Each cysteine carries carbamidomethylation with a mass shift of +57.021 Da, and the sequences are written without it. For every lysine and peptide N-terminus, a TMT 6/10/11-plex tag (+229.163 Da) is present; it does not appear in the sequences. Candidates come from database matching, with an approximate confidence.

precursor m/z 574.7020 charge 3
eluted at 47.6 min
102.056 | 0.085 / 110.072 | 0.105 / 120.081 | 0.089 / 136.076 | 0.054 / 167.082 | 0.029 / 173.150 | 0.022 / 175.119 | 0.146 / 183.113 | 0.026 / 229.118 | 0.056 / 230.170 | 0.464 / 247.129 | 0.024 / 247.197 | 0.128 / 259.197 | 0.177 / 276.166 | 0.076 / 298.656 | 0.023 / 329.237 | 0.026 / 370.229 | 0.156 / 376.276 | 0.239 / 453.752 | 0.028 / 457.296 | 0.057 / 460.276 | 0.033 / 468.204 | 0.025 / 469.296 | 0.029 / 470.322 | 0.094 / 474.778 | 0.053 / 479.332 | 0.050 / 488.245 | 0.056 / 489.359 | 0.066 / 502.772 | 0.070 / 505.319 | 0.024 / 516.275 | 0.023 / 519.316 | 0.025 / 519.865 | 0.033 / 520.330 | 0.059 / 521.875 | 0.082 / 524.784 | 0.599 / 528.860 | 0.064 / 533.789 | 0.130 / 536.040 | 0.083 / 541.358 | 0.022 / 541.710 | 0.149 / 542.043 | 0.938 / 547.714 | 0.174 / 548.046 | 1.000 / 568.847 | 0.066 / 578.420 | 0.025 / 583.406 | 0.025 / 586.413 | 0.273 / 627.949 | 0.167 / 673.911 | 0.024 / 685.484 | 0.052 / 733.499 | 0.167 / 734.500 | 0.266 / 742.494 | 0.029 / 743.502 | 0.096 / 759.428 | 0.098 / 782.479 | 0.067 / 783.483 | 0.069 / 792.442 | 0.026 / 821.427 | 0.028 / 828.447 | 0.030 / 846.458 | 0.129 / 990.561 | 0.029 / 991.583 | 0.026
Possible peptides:
- GT[Phospho]VIKVPLK (almost certain)
Modifications: phosphorylation on T2 | Elemental formula: C69[13C]12H144N14[15N]3O20P | Theoretical neutral mass: 1721.0825 Da | Explained intensity: 39% | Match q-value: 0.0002 | From protein: Unconventional myosin-VI (Myo6, Q64331) | Protein positions: 404-412 | Species: Mus musculus | Stretches of unproven order: G1-T2
Marked peaks: 376.276 (y1) | 489.359 (y2) | 586.413 (y3) | 685.484 (y4) | 521.875 (y5^2) | 578.420 (y6^2) | 627.949 (y7^2) | 468.204 (b2) | 519.316 (b5^2) | 568.847 (b6^2) | 673.911 (b8^2) | 370.229 (b2-H3PO4) | 469.296 (b3-H3PO4) | 470.322 (b5-H3PO4^2) | 519.865 (b6-H3PO4^2) | 259.197 (a1) | 542.043 (p-H3PO4^3) | 230.170 (whole tag)

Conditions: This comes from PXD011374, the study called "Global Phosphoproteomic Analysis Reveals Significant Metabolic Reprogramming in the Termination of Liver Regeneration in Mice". The sample comes from Mus musculus. The study maps protein phosphorylation in mouse liver at day 5 after partial hepatectomy, the termination phase of liver regeneration. It compares this with control liver. Samples were TMT-labelled and pooled, fractionated by high-pH reverse-phase chromatography, and phosphopeptides were enriched before LC-MS/MS. The sample: material: liver; extract: phosphopeptides (IMAC enrichment). Protein cleavage by trypsin. MS/MS on Q Exactive Plus, fragmentation by HCD.